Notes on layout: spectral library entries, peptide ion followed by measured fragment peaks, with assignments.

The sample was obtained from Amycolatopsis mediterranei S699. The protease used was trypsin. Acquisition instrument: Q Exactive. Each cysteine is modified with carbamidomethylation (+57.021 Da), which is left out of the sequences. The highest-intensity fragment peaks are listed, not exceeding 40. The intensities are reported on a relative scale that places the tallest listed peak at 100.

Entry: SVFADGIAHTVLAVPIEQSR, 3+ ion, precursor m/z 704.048
147.113: 3
159.113: 43 "a2"
175.118: 4 "y1"
178.053: 3
183.149: 8 "int(PI-CO)"
185.129: 3 "int(IA)"
185.164: 3
187.108: 20 "b2"
211.143: 3 "int(PI)"
219.114: 3 "int(FA)"
365.198: 13 "y6^2"
519.251: 9 "y4"
597.842: 15 "y11-H2O^2"
632.335: 10 "y5"
712.348: 3
729.388: 100 "y6"
807.418: 3
814.410: 3
828.449: 9 "y7"
853.960: 3
878.481: 4
899.501: 10 "y8"
900.490: 4
962.516: 9 "y18^2"
1012.576: 11 "y9"
1096.576: 4
1097.597: 4
1098.560: 9 "b11"
1111.633: 8 "y10"
1196.678: 3
1212.677: 10 "y11"
1282.669: 12 "b13"
Estimated confidence: 99%